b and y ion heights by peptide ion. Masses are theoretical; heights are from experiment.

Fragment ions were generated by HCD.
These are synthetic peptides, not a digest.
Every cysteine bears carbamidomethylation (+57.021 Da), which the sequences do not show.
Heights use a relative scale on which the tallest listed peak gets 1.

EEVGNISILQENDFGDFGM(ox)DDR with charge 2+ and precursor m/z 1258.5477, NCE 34
1) 175.119 <0.860> <y1+>
2) 259.092 <0.555> <b2+>
3) 290.146 <1.000> <y2+>
4) 358.161 <0.109> <b3+>
5) 405.173 <0.214> <y3+>
6) 529.225 <0.159> <b5+>
7) 609.230 <0.104> <y5+>
8) 642.309 <0.113> <b6+>
9) 756.298 <0.356> <y6+>
10) 928.346 <0.114> <y8+>
11) 1075.415 <0.244> <y9+>
12) 1190.442 <0.110> <y10+>
13) 1304.485 <0.157> <y11+>
14) 1433.527 <0.153> <y12+>
15) 1561.586 <0.124> <y13+>
16) 1674.670 <0.116> <y14+>

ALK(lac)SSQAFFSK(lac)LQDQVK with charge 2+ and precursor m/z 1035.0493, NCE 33
1) 147.113 <0.307> <y1+>
2) 185.128 <0.224> <b2+>
3) 246.181 <0.125> <y2+>
4) 374.240 <0.130> <y3+>
5) 385.245 <1.000> <b3+>
6) 472.277 <0.223> <b4+>
7) 489.267 <0.403> <y4+>
8) 617.325 <0.653> <y5+>
9) 730.409 <0.723> <y6+>
10) 930.525 <0.262> <y7+>
11) 1017.557 <0.881> <y8+>
12) 1164.626 <0.806> <y9+>
13) 1311.694 <0.819> <y10+>
14) 1382.731 <0.442> <y11+>
15) 1510.790 <0.248> <y12+>
16) 1597.822 <0.235> <y13+>
17) 1684.854 <0.436> <y14+>

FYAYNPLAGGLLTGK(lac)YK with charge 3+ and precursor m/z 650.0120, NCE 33
1) 147.113 <0.121> <y1+>
2) 310.176 <0.282> <y2+>
3) 311.139 <0.309> <b2+>
4) 382.176 <0.243> <b3+>
5) 391.226 <0.031> <y6++>
6) 510.292 <0.128> <y3+>
7) 545.239 <0.055> <b4+>
8) 567.314 <0.618> <y4+>
9) 645.377 <0.051> <y12++>
10) 659.282 <0.636> <b5+>
11) 668.361 <1.000> <y5+>
12) 756.335 <0.201> <b6+>
13) 781.445 <0.665> <y6+>
14) 869.419 <0.065> <b7+>
15) 894.529 <0.093> <y7+>
16) 940.456 <0.026> <b8+>
17) 951.551 <0.139> <y8+>
18) 997.478 <0.023> <b9+>
19) 1008.572 <0.522> <y9+>
20) 1054.499 <0.159> <b10+>
21) 1079.609 <0.699> <y10+>
22) 1167.583 <0.028> <b11+>
23) 1192.694 <0.029> <y11+>
24) 1289.746 <0.086> <y12+>

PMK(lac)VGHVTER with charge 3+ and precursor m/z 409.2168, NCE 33
1) 175.119 <0.525> <y1+>
2) 229.101 <0.058> <b2+>
3) 293.157 <0.009> <b5++>
4) 304.162 <0.091> <y2+>
5) 321.172 <0.178> <y5++>
6) 349.683 <0.180> <y6++>
7) 361.686 <0.041> <b6++>
8) 399.217 <0.106> <y7++>
9) 405.209 <0.684> <y3+>
10) 429.217 <0.207> <b3+>
11) 499.275 <0.192> <y8++>
12) 504.278 <0.698> <y4+>
13) 528.285 <0.032> <b4+>
14) 564.795 <0.093> <y9++>
15) 585.307 <0.065> <b5+>
16) 641.337 <0.209> <y5+>
17) 698.358 <1.000> <y6+>
18) 722.365 <0.063> <b6+>
19) 797.426 <0.785> <y7+>
20) 997.543 <0.128> <y8+>

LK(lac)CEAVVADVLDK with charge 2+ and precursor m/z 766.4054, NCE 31
1) 147.113 <0.276> <y1+>
2) 262.140 <0.248> <y2+>
3) 314.207 <1.000> <b2+>
4) 375.224 <0.306> <y3+>
5) 529.790 <0.020> <y10++>
6) 589.319 <0.236> <y5+>
7) 603.281 <0.003> <b4+>
8) 660.356 <0.433> <y6+>
9) 674.318 <0.060> <b5+>
10) 759.425 <0.574> <y7+>
11) 858.493 <0.356> <y8+>
12) 929.530 <0.274> <y9+>
13) 943.492 <0.006> <b8+>
14) 1058.519 <0.022> <b9+>
15) 1058.573 <0.209> <y10+>
16) 1385.698 <0.016> <b12+>

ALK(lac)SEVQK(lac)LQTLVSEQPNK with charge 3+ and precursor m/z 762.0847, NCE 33
1) 147.113 <0.378> <y1+>
2) 185.128 <0.162> <b2+>
3) 261.156 <0.107> <y2+>
4) 358.208 <1.000> <y3+>
5) 385.245 <0.540> <b3+>
6) 472.277 <0.072> <b4+>
7) 486.267 <0.118> <y4+>
8) 514.785 <0.334> <b8++>
9) 601.319 <0.146> <b5+>
10) 615.310 <0.131> <y5+>
11) 700.388 <0.165> <b6+>
12) 702.342 <0.975> <y6+>
13) 801.410 <0.796> <y7+>
14) 828.446 <0.261> <b7+>
15) 914.494 <0.416> <y8+>
16) 1015.542 <0.523> <y9+>
17) 1028.562 <0.373> <b8+>
18) 1141.646 <0.130> <b9+>
19) 1143.600 <0.328> <y10+>

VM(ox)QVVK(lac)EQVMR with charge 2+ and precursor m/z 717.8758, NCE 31
1) 175.119 <0.287> <y1+>
2) 247.111 <0.537> <b2+>
3) 306.159 <0.174> <y2+>
4) 375.170 <0.573> <b3+>
5) 405.228 <0.118> <y3+>
6) 431.726 <0.018> <y6++>
7) 474.238 <0.302> <b4+>
8) 481.260 <0.003> <y7++>
9) 530.795 <0.060> <y8++>
10) 533.286 <0.204> <y4+>
11) 573.307 <0.097> <b5+>
12) 594.824 <0.009> <y9++>
13) 630.820 <0.010> <b10++>
14) 662.329 <0.571> <y5+>
15) 773.423 <0.037> <b6+>
16) 862.445 <0.724> <y6+>
17) 961.514 <1.000> <y7+>
18) 1060.582 <0.386> <y8+>
19) 1188.641 <0.822> <y9+>
20) 1335.676 <0.023> <y10+>

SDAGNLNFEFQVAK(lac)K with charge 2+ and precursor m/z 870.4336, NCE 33
1) 147.113 <1.000> <y1+>
2) 203.066 <0.467> <b2+>
3) 274.103 <0.516> <b3+>
4) 347.229 <0.855> <y2+>
5) 418.266 <1.000> <y3+>
6) 445.168 <0.357> <b5+>
7) 517.334 <0.452> <y4+>
8) 558.252 <0.292> <b6+>
9) 645.393 <0.249> <y5+>
10) 705.375 <0.294> <y11++>
11) 792.461 <0.574> <y6+>
12) 921.504 <0.548> <y7+>
13) 1068.572 <0.585> <y8+>
14) 1182.615 <0.957> <y9+>

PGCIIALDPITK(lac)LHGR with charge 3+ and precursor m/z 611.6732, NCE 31
1) 155.081 <0.332> <b2+>
2) 175.119 <0.739> <y1+>
3) 232.140 <0.308> <y2+>
4) 241.645 <0.021> <y4++>
5) 341.703 <0.067> <y5++>
6) 369.199 <0.466> <y3+>
7) 392.227 <0.263> <y6++>
8) 448.769 <0.071> <y7++>
9) 482.283 <0.314> <y4+>
10) 497.296 <0.995> <y8++>
11) 554.809 <0.172> <y9++>
12) 612.317 <0.144> <b6+>
13) 646.870 <0.120> <y11++>
14) 682.399 <0.440> <y5+>
15) 703.412 <0.165> <y12++>
16) 732.910 <0.004> <b13++>
17) 759.954 <0.019> <y13++>
18) 783.447 <1.000> <y6+>
19) 839.969 <0.048> <y14++>
20) 840.428 <0.035> <b8+>
21) 896.531 <0.133> <y7+>
22) 937.481 <0.042> <b9+>
23) 993.584 <0.573> <y8+>
24) 1108.611 <0.172> <y9+>
25) 1151.613 <0.008> <b11+>
26) 1221.695 <0.050> <y10+>
27) 1292.732 <0.096> <y11+>
28) 1518.900 <0.002> <y13+>

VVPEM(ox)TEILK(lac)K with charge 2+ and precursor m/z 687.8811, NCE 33
1) 147.113 <0.264> <y1+>
2) 199.144 <0.087> <b2+>
3) 296.197 <0.008> <b3+>
4) 347.229 <0.300> <y2+>
5) 402.247 <0.010> <y6++>
6) 460.313 <0.166> <y3+>
7) 475.765 <0.013> <y7++>
8) 540.286 <0.015> <y8++>
9) 573.397 <0.108> <y4+>
10) 588.813 <1.000> <y9++>
11) 638.347 <0.026> <y10++>
12) 702.440 <0.063> <y5+>
13) 803.487 <0.158> <y6+>
14) 950.523 <0.226> <y7+>
15) 1028.533 <0.007> <b9+>
16) 1079.565 <0.164> <y8+>
17) 1176.618 <0.272> <y9+>

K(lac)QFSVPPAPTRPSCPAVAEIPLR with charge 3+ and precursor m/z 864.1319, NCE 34
1) 175.119 <0.583> <y1+>
2) 288.203 <0.069> <y2+>
3) 329.182 <1.000> <b2+>
4) 385.256 <0.106> <y3+>
5) 476.250 <0.383> <b3+>
6) 498.340 <0.333> <y4+>
7) 563.282 <0.112> <b4+>
8) 662.351 <0.055> <b5+>
9) 1152.096 <0.058> <b21++>

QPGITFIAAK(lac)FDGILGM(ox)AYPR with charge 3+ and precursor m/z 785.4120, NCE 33
1) 175.119 <0.300> <y1+>
2) 226.119 <0.053> <b2+>
3) 272.172 <0.891> <y2+>
4) 396.224 <0.069> <b4+>
5) 412.210 <0.035> <y7++>
6) 435.235 <0.307> <y3+>
7) 497.263 <0.036> <y9++>
8) 497.272 <0.036> <b5+>
9) 506.272 <0.257> <y4+>
10) 550.311 <0.095> <b10++>
11) 628.311 <0.061> <y11++>
12) 644.340 <0.087> <b6+>
13) 653.308 <0.228> <y5+>
14) 710.329 <1.000> <y6+>
15) 757.424 <0.197> <b7+>
16) 823.413 <0.973> <y7+>
17) 828.461 <0.178> <b8+>
18) 899.499 <0.510> <b9+>
19) 936.497 <0.071> <y8+>
20) 993.519 <0.366> <y9+>
21) 1099.615 <0.248> <b10+>
22) 1108.546 <0.476> <y10+>
23) 1246.683 <0.048> <b11+>
24) 1255.614 <0.354> <y11+>
25) 1418.731 <0.125> <b13+>

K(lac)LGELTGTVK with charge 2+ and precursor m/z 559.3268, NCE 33
1) 147.113 <0.158> <y1+>
2) 246.181 <0.042> <y2+>
3) 314.207 <0.107> <b2+>
4) 347.229 <0.042> <y3+>
5) 371.229 <0.080> <b3+>
6) 404.250 <0.097> <y4+>
7) 500.271 <0.046> <b4+>
8) 505.298 <0.155> <y5+>
9) 618.382 <0.145> <y6+>
10) 714.403 <0.023> <b6+>
11) 747.425 <0.049> <y7+>
12) 771.425 <0.022> <b7+>
13) 804.446 <1.000> <y8+>
14) 917.530 <0.292> <y9+>